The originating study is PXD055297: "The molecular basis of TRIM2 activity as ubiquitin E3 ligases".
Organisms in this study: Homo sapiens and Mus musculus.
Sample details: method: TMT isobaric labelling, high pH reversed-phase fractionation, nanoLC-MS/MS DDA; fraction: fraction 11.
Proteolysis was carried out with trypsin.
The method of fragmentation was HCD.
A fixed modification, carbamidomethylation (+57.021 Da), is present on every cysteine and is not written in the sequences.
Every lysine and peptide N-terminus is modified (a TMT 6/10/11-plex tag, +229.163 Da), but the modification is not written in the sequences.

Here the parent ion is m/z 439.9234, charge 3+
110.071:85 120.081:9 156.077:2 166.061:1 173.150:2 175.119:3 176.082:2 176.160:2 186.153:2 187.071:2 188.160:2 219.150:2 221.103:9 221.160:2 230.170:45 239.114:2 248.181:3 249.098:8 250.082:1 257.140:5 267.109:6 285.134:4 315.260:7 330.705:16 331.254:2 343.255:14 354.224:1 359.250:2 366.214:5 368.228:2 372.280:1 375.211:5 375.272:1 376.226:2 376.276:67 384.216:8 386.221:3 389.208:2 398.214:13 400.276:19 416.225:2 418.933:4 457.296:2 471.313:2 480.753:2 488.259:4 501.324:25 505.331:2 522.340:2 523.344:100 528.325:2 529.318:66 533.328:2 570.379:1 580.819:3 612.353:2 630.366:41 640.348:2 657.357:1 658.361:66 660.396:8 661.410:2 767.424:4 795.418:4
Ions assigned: 376.28 is y1, 523.34 is y2, 330.71 is y3++, 488.26 is y6++, 343.26 is b1, 400.28 is b2, 529.32 is b3, 658.36 is b4, 795.42 is b5, 398.21 is b5++, 359.25 is y1-NH3, 505.33 is y2-H2O, 386.22 is y4-H2O++, 640.35 is b4-H2O, 389.21 is b5-H2O++, 315.26 is a1, 372.28 is a2, 501.32 is a3, 630.37 is a4, 767.42 is a5, 187.07 is int GE, 239.11 is int EH-CO, 249.10 is int EH-H2O, 257.14 is int HF-CO, 267.11 is int EH, 285.13 is int HF, 110.07 is imm. H, 120.08 is imm. F, 230.17 is whole tag
Match: LGEEHFK - 99%
Modified residues: only the fixed ones
Monoisotopic mass: 1316.7494 Da
Precursor error: -0.8 ppm
Matched intensity: 87%
Cleavages seen: 6 of 6
From protein: Albumin (ALB, P02769)
Protein's organism: Bos taurus
Neutral mass: 1316.748 Da